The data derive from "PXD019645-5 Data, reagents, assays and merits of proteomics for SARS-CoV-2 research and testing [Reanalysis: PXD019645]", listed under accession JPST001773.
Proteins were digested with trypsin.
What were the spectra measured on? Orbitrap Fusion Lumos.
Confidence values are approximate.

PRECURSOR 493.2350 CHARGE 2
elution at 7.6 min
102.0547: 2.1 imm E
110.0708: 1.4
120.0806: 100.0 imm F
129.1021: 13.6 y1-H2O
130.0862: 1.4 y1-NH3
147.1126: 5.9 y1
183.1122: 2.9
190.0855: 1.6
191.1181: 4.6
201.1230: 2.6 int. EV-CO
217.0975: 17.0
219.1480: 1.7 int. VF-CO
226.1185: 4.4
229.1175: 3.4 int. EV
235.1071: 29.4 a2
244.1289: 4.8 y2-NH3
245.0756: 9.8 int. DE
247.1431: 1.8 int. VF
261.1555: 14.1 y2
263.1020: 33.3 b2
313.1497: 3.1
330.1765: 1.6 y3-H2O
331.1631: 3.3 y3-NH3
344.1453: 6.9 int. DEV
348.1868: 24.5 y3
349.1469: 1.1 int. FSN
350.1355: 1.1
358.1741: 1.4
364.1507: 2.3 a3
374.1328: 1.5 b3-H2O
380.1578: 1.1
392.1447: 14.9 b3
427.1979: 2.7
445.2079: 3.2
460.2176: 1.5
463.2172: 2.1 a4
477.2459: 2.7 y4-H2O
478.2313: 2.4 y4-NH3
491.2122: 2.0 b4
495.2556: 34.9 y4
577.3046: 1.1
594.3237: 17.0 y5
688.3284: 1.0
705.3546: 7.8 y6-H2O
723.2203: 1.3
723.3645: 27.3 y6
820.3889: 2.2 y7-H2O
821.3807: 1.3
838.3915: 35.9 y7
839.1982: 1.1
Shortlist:
1) FDEVFSNK (prob. 0.99)
Chemical formula: C45H64N10O15; Intensity explained: 89%